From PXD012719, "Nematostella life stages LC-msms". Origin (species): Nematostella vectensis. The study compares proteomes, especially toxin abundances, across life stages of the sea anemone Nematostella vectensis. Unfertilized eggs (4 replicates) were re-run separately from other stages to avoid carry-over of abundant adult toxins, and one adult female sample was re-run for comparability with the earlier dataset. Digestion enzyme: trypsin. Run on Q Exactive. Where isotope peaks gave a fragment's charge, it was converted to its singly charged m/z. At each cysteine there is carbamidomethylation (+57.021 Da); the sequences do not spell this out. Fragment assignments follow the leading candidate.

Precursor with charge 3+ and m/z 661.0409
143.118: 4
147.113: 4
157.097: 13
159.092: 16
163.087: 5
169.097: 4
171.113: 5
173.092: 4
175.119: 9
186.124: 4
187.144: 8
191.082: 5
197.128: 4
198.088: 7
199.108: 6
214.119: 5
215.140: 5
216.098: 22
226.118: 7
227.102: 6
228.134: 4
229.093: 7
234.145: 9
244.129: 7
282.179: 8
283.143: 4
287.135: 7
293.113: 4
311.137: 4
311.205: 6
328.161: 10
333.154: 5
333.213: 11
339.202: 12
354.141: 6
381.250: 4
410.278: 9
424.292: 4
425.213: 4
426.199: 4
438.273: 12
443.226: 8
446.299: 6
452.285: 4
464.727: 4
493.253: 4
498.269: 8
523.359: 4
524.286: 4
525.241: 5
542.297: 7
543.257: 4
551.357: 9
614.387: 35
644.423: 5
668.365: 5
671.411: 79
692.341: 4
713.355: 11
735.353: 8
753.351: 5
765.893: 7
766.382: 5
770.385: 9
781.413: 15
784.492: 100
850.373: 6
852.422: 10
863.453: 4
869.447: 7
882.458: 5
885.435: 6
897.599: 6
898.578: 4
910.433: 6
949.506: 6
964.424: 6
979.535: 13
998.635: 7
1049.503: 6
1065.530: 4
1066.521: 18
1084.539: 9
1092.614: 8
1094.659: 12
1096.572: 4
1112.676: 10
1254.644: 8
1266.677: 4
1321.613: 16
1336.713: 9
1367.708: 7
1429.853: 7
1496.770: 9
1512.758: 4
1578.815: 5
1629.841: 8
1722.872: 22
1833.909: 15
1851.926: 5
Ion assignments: 143.118 int AV-CO, 147.113 y1, 157.097 b2, 169.097 int PA, 171.113 int AV, 186.124 int VN-CO, 198.088 int SQ-H2O, 214.119 int VN, 215.140 y4-NH3²⁺, 216.098 int SQ, 226.118 b3-H2O, 229.093 int NN, 234.145 y2, 244.129 b3, 282.179 int PAL, 287.135 int SQA, 328.161 int VNN, 333.213 y3, 339.202 int IGPA, 381.250 int IIGP, 425.213 b5-H2O, 426.199 b5-NH3, 443.226 b5, 446.299 y4, 524.286 b6-H2O, 542.297 b6, 614.387 y6, 671.411 y7, 753.351 b8-NH3, 770.385 b8, 784.492 y8, 852.422 b9-NH3, 869.447 b9, 998.635 y10, 1066.521 b11-H2O, 1084.539 b11, 1094.659 y11-H2O, 1112.676 y11
First choice: GVSQAVNNVNTIIGPALVSK (99%)
Mods: none; Explained intensity: 54%; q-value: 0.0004; From protein: Enolase (NEMVEDRAFT_v1g229475, A7S5Z0); Protein positions: 61-80; Organism: Nematostella vectensis; Observed mass: 1980.101 Da; Residues whose order the peaks leave open: G1-V2, Q4-A5, P15-A16